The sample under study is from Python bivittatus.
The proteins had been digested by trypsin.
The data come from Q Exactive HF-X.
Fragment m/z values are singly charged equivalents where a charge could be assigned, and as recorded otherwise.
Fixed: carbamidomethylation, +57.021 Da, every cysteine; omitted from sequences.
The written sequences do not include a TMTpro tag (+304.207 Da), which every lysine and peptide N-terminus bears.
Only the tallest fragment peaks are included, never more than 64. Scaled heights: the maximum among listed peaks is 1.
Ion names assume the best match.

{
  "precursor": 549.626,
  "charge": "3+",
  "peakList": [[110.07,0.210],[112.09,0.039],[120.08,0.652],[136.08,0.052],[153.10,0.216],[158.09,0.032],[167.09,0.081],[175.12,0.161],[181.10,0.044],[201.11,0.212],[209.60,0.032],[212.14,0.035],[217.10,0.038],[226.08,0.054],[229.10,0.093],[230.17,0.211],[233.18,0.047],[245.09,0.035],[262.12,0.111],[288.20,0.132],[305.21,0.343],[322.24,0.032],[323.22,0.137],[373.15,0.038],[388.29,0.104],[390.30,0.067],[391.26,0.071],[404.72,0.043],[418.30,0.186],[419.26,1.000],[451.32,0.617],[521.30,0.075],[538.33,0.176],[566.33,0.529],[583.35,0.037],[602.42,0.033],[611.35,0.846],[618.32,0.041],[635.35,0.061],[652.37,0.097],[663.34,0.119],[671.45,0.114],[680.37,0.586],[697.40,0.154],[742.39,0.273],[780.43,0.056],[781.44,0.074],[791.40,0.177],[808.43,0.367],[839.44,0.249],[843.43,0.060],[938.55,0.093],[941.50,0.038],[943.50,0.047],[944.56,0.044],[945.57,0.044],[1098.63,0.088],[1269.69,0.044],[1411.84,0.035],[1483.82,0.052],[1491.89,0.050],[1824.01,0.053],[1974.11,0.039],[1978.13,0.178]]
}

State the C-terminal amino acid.
Lysine [K].

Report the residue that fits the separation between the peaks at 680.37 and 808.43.
The gap amounts to 128.06; the matching residue is glutamine (Q) at residue mass 128.06.

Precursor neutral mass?
The neutral mass is 1645.856 Da, from (m/z − 1.00728) × 3.

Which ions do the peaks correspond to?
ion	m/z
y1 +K	451.32
y2 +C	611.35
y3 +M	742.39
y4 +P	839.44
b1 +N	419.26
b2 +F	566.33
b3 +N	680.37
b4 +Q	808.43
b3-NH3	663.34
b4-NH3	791.40
a1	391.26
a2	538.33
a3	652.37
a4	780.43
internal PM-CO	201.11
internal PM	229.10
internal FN	262.12
Imm-F	120.08
intact tag	305.21

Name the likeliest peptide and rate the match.
1. NFNQPMCK (99%)

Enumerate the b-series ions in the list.
b1, b2, b3 and b4.

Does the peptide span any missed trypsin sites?
Missed sites: 0.

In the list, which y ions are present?
y1, y2, y3 and y4.

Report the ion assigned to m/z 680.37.
The ion observed at m/z 680.37 is b3. It represents the first 3 residues (NFN), charge 1+.